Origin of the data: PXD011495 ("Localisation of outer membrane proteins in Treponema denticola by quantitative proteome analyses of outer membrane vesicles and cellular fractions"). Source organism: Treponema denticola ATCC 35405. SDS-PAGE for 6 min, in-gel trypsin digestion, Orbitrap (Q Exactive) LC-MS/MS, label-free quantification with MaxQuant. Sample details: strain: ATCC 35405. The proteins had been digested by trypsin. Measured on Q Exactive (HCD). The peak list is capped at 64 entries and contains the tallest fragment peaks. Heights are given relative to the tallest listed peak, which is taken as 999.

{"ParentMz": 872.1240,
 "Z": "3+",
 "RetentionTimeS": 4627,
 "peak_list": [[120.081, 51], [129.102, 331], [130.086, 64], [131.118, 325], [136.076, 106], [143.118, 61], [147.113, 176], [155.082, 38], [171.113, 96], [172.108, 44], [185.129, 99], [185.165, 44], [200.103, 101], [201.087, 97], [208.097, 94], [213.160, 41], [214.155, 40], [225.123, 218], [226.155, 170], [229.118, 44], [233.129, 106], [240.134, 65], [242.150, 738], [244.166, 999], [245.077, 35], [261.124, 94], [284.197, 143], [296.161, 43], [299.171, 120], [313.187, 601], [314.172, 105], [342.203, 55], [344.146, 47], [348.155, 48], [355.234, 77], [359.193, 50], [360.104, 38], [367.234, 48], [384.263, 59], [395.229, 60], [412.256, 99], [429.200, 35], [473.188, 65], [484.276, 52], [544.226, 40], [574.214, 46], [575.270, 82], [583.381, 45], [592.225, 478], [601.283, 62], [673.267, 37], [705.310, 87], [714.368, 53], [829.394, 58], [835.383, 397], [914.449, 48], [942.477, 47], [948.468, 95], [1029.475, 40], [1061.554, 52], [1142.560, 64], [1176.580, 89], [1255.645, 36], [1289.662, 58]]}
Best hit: IQAVIAELDDEKIDILPYSEDPK
Posterior probability: 99%
Mass error: +2.9 ppm
Explained intensity: 83%
Bond coverage: 12 of 22
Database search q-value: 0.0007
Source protein: Transcription termination/antitermination protein NusA (nusA, Q73NP5)
Position in protein: 262-284
Fragment matches:
147.11: y1
244.17: y2
359.19: y3
575.27: y5
835.38: y7
948.47: y8
1061.55: y9
1176.58: y10
1289.66: y11
242.15: b2
313.19: b3
412.26: b4
129.10: y1-H2O
130.09: y1-NH3
226.16: y2-H2O
225.12: b2-NH3
296.16: b3-NH3
395.23: b4-NH3
214.16: a2
384.26: a4
143.12: int(AV-CO)
171.11: int(AV)
172.11: int(QA-CO)
185.13: int(IA)
185.17: int(VI-CO)
200.10: int(QA)
201.09: int(AE)
213.16: int(VI)
229.12: int(LD)
233.13: int(PY-CO)
245.08: int(DE)
261.12: int(PY)
284.20: int(AVI)
299.17: int(QAV)
314.17: int(IAE)
342.20: int(IDI)
344.15: int(LDD)
348.16: int(PYS)
355.23: int(AVIA)
360.10: int(DDE)
429.20: int(AELD)
473.19: int(ELDD)
592.23: int(PYSED)
136.08: immonium Y